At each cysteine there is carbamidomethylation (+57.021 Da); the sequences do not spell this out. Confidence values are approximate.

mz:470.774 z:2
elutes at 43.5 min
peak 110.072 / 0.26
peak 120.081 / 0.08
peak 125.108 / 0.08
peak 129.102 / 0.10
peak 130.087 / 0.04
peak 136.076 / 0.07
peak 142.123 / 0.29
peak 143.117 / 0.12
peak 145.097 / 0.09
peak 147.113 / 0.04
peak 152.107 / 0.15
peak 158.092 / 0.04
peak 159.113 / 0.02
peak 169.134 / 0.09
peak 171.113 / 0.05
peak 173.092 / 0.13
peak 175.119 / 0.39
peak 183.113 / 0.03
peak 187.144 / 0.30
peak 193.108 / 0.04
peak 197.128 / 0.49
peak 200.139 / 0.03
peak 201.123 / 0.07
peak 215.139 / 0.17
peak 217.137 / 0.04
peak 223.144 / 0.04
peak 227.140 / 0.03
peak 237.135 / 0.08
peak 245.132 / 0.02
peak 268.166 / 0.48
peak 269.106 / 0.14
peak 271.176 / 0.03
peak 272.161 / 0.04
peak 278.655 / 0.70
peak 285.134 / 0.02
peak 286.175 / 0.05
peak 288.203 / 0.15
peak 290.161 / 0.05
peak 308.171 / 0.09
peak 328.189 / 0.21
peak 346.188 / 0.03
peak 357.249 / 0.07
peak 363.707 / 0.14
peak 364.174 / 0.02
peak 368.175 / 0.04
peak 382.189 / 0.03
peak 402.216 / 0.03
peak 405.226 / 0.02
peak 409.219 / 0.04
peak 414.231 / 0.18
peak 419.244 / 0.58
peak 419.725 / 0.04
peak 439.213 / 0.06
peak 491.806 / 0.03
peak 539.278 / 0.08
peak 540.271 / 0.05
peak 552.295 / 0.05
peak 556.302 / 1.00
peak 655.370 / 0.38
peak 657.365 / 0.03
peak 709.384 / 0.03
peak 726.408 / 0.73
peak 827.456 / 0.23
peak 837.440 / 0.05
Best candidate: LTAVHMIR
Probability correct: 99%
Modifications: none | Calculated monoisotopic mass: 939.5324 Da | Share of listed intensity explained: 83% | Backbone bonds with an ion: 7 of 7 | Protein match: AP-1 complex subunit gamma-like 2 (AP1G2, O75843) | Position in protein: 160-167 | Measured neutral mass: 939.533 Da | Order not shown by the fragments: none
Assignments:
556.302 y4
726.408 y6
278.655 y4^2
419.244 y3
197.128 b2-H2O
268.166 b3-H2O
175.119 y1
655.370 y5
187.144 a2
110.072 H immonium
827.456 y7
328.189 y5^2
414.231 y7^2
215.139 b2
288.203 y2
363.707 y6^2
269.106 int HM
173.092 int TA
143.117 int AV-CO
145.097 int TA-CO
308.171 int AVH
539.278 y4-NH3
237.135 int VH
439.213 int AVHM
286.175 b3
171.113 int AV
158.092 y1-NH3
217.137 int MI-CO
368.175 int VHM
409.219 int TAVH
272.161 int TAV
382.189 int HMI
271.176 y2-NH3
709.384 y6-NH3
402.216 y3-NH3
405.226 y7-H2O^2
245.132 int MI

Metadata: The sample material stems from Homo sapiens. The method of fragmentation was HCD.